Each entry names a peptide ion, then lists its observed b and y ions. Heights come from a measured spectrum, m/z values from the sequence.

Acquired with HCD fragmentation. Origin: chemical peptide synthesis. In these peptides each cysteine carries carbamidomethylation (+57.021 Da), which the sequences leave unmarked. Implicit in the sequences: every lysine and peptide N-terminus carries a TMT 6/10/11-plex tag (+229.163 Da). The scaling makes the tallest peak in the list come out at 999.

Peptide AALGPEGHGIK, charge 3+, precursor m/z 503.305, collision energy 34
301.207 40 b1
342.224 330 y4++
370.734 190 y5++
372.244 120 b2
376.276 330 y1
481.766 210 b8++
483.782 70 y7++
485.328 160 b3
489.360 230 y2
510.277 310 b9++
512.293 70 y8++
542.350 440 b4
546.381 999 y3
566.819 40 b10++
568.835 20 y9++
604.353 20 y10++
639.403 10 b5
683.440 70 y4
740.462 130 y5
768.445 270 b6
825.467 450 b7
869.504 20 y6
966.557 10 y7

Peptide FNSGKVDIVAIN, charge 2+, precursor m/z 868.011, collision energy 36
133.061 30 y1
246.145 20 y2
377.239 40 b1
491.282 20 b2
546.334 30 b6++
578.314 10 b3
603.848 999 b7++
660.390 350 b8++
709.924 480 b9++
745.443 460 b10++
801.985 70 b11++
1206.688 20 b7

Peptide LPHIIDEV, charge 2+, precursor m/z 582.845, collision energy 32
118.086 33 y1
247.129 33 y2
343.254 222 b1
345.729 855 b4++
362.156 44 y3
402.271 244 b5++
440.307 78 b2
459.784 999 b6++
475.240 44 y4
524.305 422 b7++
577.366 888 b3
690.450 255 b4
803.534 44 b5
822.436 22 y7
918.561 22 b6

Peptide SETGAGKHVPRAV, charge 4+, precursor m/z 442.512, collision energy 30
317.202 20 b1
339.706 90 y6++
345.892 10 y7+++
364.900 30 y8+++
388.579 40 y9+++
407.586 40 y10+++
409.568 569 b8+++
441.268 50 y11+++
442.277 999 y4
442.591 150 b9+++
446.245 150 b2
518.335 40 y7++
541.346 150 y5
545.319 529 b7++
546.846 200 y8++
582.364 70 y9++
604.314 150 b4
610.875 110 y10++
613.848 160 b8++
661.399 20 y11++
663.383 20 b9++
675.351 20 b5
678.405 60 y6
732.373 10 b6

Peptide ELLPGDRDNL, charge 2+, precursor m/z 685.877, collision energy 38
132.102 50 y1
246.145 40 y2
359.213 889 b1
472.297 959 b2
505.795 140 b7++
517.273 420 y4
563.309 240 b8++
585.381 999 b3
620.330 90 b9++
632.300 20 y5
689.321 30 y6
739.455 70 b5
786.374 579 y7
854.482 230 b6
899.458 210 y8
1012.542 180 y9

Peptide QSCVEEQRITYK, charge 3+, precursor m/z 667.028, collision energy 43
358.229 849 b1
376.276 909 y1
445.261 360 b2
455.290 80 y5++
519.319 539 y6++
539.339 679 y2
583.840 160 y7++
605.291 999 b3
623.806 140 b8++
640.387 979 y3
648.361 50 y8++
697.896 30 y9++
704.360 539 b4
730.872 30 b10++
753.471 500 y4
777.911 50 y10++
812.404 40 b11++
821.427 320 y11++
833.402 589 b5
962.445 290 b6
1037.630 40 y6
1090.504 90 b7

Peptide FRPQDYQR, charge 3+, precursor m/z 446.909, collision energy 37
175.119 440 y1
267.173 130 b2++
303.178 110 y2
315.700 20 b3++
377.239 200 b1
379.729 60 b4++
403.693 70 y6++
437.243 999 b5++
466.241 589 y3
481.744 60 y7++
518.774 160 b6++
533.340 10 b2
581.268 280 y4
582.804 200 b7++
630.393 80 b3
709.326 120 y5
806.379 350 y6
873.478 50 b5
1036.541 10 b6

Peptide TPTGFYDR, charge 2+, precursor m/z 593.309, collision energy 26
175.119 999 y1
290.146 30 y2
331.218 779 b1
428.203 20 y7++
529.318 50 b3
586.340 100 b4
657.299 30 y5
733.408 240 b5
758.347 20 y6
855.400 729 y7
896.472 120 b6
1011.498 599 b7

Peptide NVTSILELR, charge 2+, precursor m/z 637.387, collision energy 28
175.119 250 y1
288.203 999 y2
344.213 130 b1
443.282 120 b2
544.329 50 b3
631.361 90 b4
730.446 30 y6
744.445 140 b5
831.493 120 y7
857.529 140 b6
930.562 80 y8
986.572 629 b7
1099.656 90 b8